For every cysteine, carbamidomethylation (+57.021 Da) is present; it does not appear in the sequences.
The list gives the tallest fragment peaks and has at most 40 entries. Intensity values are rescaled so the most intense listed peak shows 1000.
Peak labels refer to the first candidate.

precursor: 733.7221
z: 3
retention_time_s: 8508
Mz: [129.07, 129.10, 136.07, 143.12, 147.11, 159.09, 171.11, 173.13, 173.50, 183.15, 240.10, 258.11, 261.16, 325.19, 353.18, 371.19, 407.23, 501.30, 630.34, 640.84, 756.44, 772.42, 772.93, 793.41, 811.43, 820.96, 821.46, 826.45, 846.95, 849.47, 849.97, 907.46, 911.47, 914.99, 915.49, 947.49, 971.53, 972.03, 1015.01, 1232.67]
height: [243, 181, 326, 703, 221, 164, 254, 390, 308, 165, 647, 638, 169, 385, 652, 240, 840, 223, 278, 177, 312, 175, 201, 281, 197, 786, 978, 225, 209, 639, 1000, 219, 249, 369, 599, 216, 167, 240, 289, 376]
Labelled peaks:
mz,ion
147.11,y1 +K
407.23,y3 +PY
793.41,y6 +SLW
1232.67,y10
772.42,y13++ +PIT
820.96,y14++ +P
849.47,y15++ +G
914.99,y16++ +M
971.53,y17++ +I
258.11,b2 +EQ
371.19,b3 +I
129.10,y1-H2O
240.10,b2-H2O
353.18,b3-H2O
136.07,imm(Y)
159.09,imm(W)
772.93,y13++ 13C
821.46,y14++ 13C
849.97,y15++ 13C
915.49,y16++ 13C
972.03,y17++ 13C
Best match: EQIMGPPITPVKDSLWPYK (0.99)
Mods: none | Precursor error: -0.0 ppm | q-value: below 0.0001 | Source protein: Deoxynucleoside triphosphate triphosphohydrolase SAMHD1 (Samhd1, Q60710) | Protein's organism: Mus musculus | Precursor neutral mass: 2198.144 Da | Residues whose order the peaks leave open: E1-Q2, P7-T9, P10-D13, S14-W16, P17-Y18

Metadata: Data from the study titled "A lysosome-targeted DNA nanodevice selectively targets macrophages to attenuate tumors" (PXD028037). The biological material was derived from Mus musculus. Enzyme used for proteolysis: trypsin. Mass spectrometer Orbitrap Fusion Lumos, fragmentation HCD.